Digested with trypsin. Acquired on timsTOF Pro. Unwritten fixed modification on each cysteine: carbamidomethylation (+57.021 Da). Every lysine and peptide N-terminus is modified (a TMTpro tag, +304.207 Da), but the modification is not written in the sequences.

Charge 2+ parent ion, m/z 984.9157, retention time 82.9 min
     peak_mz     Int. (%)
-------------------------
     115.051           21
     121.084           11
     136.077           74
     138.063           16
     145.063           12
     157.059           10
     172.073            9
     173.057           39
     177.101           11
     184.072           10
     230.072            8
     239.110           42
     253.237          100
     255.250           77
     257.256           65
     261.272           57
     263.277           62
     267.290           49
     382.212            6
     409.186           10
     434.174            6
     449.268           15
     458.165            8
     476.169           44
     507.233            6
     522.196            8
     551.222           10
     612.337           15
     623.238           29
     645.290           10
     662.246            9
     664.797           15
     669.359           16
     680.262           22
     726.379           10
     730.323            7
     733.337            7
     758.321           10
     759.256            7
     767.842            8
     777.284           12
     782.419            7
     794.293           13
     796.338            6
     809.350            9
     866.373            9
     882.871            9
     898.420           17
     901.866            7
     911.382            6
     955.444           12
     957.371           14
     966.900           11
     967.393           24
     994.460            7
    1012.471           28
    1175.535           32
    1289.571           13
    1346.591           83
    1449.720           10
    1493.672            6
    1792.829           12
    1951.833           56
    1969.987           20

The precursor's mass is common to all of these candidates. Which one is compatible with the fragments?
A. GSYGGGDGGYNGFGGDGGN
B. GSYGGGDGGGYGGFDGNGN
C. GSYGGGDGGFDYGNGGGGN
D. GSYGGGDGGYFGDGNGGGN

A (GSYGGGDGGYNGFGGDGGN). b and y ions with a match: 16 for A, 14 for B, 8 for C and 10 for D.

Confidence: 99%
Labelled peaks:
ion	m/z
y6	476.169
y7	623.238
y8	680.262
y9	794.293
y10	957.371
b2	449.268
b3	612.337
b4	669.359
b5	726.379
b7	898.420
b8	955.444
b9	1012.471
b10	1175.535
b11	1289.571
b12	1346.591
b13	1493.672
y1-H2O	115.051
y2-H2O	172.073
y2-NH3	173.057
y6-H2O	458.165
y8-H2O	662.246
y9-NH3	777.284
b9-H2O	994.460
imm(Y)	136.077